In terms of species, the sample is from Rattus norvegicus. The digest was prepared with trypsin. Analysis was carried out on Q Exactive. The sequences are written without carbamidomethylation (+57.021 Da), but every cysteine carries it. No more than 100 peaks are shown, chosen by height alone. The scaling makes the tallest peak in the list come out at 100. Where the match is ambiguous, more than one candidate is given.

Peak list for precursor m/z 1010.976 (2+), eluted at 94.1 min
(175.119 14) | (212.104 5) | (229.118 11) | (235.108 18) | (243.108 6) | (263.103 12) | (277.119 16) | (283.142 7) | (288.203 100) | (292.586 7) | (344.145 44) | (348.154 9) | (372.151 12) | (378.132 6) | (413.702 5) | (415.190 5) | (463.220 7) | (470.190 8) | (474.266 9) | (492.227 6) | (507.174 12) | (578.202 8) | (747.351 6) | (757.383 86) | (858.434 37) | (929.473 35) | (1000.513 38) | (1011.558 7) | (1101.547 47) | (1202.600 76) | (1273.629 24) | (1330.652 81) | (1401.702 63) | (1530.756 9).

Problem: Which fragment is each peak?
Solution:
175.119: y1 +R
288.203: y2 +L
474.266: y4 +AD
757.383: y7 +PGE
858.434: y8 +T
929.473: y9 +A
1000.513: y10 +A
1101.547: y11 +T
1202.600: y12 +T
1273.629: y13 +A
1330.652: y14 +G
1401.702: y15 +A
1530.756: y16 +E
229.118: b2 +LD
344.145: b3 +D
235.108: DF-CO internal
263.103: DF internal
277.119: FE internal
348.154: FEA internal
378.132: DDF internal
470.190: PGEAD internal
507.174: DDFE internal

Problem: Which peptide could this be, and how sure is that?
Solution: LDDFEAGATTAATPGEADLR (99%)

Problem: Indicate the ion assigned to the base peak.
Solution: The peak at m/z 288.203 comes from y2, that is, the last 2 residues (LR), charge 1+.

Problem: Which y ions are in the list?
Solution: y1, y2, y4, y7, y8, y9, y10, y11, y12, y13, y14, y15 and y16.

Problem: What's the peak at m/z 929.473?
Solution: The ion at m/z 929.473 is y9, corresponding to the last 9 residues (ATPGEADLR), charge 1+.

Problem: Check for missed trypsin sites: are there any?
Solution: None present.